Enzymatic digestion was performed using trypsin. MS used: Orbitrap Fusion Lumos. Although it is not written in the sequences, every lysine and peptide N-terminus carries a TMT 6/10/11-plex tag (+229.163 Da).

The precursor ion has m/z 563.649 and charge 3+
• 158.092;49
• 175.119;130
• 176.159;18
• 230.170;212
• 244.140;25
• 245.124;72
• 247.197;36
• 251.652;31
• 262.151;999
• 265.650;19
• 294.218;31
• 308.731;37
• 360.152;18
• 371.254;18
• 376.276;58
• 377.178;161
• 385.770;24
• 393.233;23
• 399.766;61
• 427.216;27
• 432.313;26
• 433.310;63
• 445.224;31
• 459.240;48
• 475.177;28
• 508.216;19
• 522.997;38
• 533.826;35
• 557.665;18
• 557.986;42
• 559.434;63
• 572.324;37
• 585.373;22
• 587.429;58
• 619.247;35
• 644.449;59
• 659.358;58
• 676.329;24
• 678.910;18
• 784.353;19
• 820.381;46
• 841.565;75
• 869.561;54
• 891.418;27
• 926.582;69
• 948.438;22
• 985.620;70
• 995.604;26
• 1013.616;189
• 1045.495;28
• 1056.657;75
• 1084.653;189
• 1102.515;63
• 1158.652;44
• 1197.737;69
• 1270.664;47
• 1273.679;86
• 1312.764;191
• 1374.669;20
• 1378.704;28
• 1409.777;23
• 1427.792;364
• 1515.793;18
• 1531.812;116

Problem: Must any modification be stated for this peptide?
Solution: Nope.

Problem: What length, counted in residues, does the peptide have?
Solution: Residues: 13.

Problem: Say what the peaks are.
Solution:
175.119 y1
262.151 y2
377.178 y3
676.329 y6
820.381 y8
891.418 y9
948.438 y10
1045.495 y11
1102.515 y12
587.429 b1
294.218 b1 2+
644.449 b2
371.254 b3 2+
399.766 b4 2+
869.561 b5
926.582 b6
1013.616 b7
1084.653 b8
1197.737 b9
1312.764 b10
1427.792 b11
158.092 y1-NH3
244.140 y2-H2O
245.124 y2-NH3
360.152 y3-NH3
475.177 y4-NH3
995.604 b7-H2O
533.826 b8-H2O 2+
1409.777 b11-H2O
559.434 a1
841.565 a5
985.620 a7
1056.657 a8
230.170 tag ion

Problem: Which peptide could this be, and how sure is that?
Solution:
1) KGPGAGSALDDSR (confidence 99%)

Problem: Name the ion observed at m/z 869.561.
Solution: The peak at m/z 869.561 comes from b5, that is, the first 5 residues (KGPGA), charge 1+.

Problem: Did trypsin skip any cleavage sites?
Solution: Missed after K1; count 1.

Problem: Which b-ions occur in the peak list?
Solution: b1, b2, b3, b4, b5, b6, b7, b8, b9, b10 and b11.